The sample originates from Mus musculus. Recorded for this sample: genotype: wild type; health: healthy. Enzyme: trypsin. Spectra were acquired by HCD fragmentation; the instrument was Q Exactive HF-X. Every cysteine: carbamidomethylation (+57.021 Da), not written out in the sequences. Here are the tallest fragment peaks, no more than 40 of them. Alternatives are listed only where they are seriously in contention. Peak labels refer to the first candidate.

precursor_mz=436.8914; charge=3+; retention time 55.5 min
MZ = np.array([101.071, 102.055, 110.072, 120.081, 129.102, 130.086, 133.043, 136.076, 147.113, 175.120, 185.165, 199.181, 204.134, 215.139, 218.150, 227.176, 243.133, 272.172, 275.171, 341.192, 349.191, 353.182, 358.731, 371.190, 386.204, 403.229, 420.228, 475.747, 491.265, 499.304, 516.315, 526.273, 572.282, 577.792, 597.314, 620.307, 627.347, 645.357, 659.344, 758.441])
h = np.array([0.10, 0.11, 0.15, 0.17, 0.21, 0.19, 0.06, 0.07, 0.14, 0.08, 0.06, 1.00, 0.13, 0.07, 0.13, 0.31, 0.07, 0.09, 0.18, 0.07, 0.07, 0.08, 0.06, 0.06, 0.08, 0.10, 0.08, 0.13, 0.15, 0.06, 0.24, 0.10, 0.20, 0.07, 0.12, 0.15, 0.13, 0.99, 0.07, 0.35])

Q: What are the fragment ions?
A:
147.113 → y1
218.150 → y2
349.191 → y3
420.228 → y4
491.265 → y5
620.307 → y6
129.102 → y1-H2O
130.086 → y1-NH3
572.282 → b6-H2O
102.055 → a1
371.190 → int(AVEA)
120.081 → imm F

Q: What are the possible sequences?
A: EGKFGAVEAAMAK (0.99)
Further peaks fit a co-eluting peptide: LLELQAGK, charge 2, m/z 436.27; its peaks: y2 204.134, b2 227.176, y3 275.171, y4 403.229, y5 516.315, y6 645.357, y7 758.441